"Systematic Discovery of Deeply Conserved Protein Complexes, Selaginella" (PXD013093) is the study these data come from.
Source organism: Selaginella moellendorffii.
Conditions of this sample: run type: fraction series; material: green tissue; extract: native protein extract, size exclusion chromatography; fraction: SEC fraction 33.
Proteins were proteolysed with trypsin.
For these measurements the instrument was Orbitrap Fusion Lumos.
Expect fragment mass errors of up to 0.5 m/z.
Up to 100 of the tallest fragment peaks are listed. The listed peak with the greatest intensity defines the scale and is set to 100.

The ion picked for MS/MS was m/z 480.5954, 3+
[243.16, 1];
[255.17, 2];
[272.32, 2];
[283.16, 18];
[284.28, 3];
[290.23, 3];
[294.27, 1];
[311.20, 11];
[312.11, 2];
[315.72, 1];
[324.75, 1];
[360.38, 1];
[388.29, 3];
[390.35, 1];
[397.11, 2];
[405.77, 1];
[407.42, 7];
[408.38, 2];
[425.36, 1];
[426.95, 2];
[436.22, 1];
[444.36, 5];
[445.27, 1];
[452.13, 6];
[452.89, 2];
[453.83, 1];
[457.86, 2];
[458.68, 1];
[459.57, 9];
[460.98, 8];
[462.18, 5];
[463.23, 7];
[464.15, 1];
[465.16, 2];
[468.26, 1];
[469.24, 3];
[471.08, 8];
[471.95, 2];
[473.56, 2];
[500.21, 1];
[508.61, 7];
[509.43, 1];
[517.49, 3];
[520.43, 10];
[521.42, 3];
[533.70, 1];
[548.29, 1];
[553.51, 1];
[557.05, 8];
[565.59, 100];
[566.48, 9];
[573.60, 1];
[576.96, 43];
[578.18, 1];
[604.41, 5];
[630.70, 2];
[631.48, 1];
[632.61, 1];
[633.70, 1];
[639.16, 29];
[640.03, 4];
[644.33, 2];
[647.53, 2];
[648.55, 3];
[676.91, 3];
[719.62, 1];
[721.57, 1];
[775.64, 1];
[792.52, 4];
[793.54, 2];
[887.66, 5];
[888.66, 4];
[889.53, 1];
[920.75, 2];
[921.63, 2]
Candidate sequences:
#1 YFNKPAAQIIM[Oxidation]K (99%)
PTMs: oxidation on M11 | Chemical formula: C67H106N16O17S | Calculated mass: 1438.7643 Da | Mass error: +0.1 ppm | Intensity explained: 55% | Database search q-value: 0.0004 | Order taken from the database: N3-K4, P5-A7, I10-K12
Marked peaks:
283.16,a2
311.20,b2
407.42,y3
408.38,y3 isotope
444.36,y8++
460.98,b8++
517.49,b9++
520.43,y4
521.42,y4 isotope
557.05,y10-NH3++
565.59,y10++
639.16,y11++
648.55,y5
792.52,b7
793.54,b7 isotope
887.66,y8
888.66,y8 isotope